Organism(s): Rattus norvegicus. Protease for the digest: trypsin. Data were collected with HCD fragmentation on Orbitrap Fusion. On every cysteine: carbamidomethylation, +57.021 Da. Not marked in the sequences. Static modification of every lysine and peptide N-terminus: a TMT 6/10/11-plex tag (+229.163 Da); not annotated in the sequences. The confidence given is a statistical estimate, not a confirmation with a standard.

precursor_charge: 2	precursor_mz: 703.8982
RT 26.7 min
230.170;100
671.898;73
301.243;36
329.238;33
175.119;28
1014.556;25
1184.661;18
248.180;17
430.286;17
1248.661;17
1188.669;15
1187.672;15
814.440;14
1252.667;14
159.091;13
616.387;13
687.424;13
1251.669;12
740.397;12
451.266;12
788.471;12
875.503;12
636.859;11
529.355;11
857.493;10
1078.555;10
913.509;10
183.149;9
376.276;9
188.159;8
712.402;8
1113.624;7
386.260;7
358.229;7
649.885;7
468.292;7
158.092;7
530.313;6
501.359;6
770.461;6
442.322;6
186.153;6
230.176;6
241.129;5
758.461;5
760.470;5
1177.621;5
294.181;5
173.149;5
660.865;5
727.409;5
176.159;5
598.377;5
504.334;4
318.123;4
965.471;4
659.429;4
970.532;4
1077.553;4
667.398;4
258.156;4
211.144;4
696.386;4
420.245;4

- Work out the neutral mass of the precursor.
  With 1.00728 as the proton mass, (m/z − 1.00728) × 2 = 1405.782 Da.

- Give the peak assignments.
  175.12: y1; 1078.56: y10; 329.24: b1; 430.29: b2; 529.36: b3; 616.39: b4; 687.42: b5; 788.47: b6; 875.50: b7; 158.09: y1-NH3; 258.16: y2-CH4SO; 468.29: y4-CH4SO; 727.41: y7-CH4SO; 814.44: y8-CH4SO; 913.51: y9-CH4SO; 1014.56: y10-CH4SO; 598.38: b4-H2O; 770.46: b6-H2O; 857.49: b7-H2O; 301.24: a1; 501.36: a3; 659.43: a5; 671.90: p-CH4SO^2; 230.17: cleaved tag

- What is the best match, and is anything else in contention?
  VTVSATSPLM(ox)R
Conf.: 0.99
Next best: n/a

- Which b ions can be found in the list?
  b1, b2, b3, b4, b5, b6 and b7.

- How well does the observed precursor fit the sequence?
  The mass error is +1.2 ppm, as the calculated m/z is 703.8974.

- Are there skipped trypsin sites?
  Missed cleavages: none.

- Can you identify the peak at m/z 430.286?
  The signal at m/z 430.286 corresponds to b2, namely the first 2 residues (VT), charge 1+.